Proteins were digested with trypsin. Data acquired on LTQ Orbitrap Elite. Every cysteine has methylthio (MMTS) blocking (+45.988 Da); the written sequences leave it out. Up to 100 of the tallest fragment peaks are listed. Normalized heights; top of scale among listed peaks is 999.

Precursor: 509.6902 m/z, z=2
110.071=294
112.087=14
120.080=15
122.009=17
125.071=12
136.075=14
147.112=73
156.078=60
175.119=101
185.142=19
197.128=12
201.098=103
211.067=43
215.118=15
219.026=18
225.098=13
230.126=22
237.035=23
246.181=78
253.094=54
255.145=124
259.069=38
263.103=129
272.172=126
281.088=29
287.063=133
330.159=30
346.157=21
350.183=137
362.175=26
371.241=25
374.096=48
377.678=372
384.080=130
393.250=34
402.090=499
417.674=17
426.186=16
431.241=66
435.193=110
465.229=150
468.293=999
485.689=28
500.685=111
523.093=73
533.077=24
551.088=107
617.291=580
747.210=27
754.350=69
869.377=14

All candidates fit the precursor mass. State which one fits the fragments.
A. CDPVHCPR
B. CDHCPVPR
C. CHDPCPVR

Option B: CDHCPVPR. The matched b and y ions number 7 for A, 12 for B and 7 for C.

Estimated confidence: very strong, 99%
Assigned peaks:
y1+ +R	175.119
y2+ +P	272.172
y3+ +V	371.241
y4+ +P	468.293
y5+ +C	617.291
y6+ +H	754.350
y6++	377.678
y7+ +D	869.377
y7++	435.193
b3+ +CDH	402.090
b4+ +C	551.088
b6+ +PV	747.210
y2-NH3+	255.145
y7-H2O++	426.186
b3-H2O+	384.080
b4-H2O+	533.077
a1+	122.009
a2+	237.035
a3+	374.096
a4+	523.093
precursor-H2O++	500.685
PV internal	197.128
DH-CO internal	225.098
DH internal	253.094
HC-CO internal	259.069
HC internal	287.063
imm(H)	110.071
imm(R-NH3)	112.087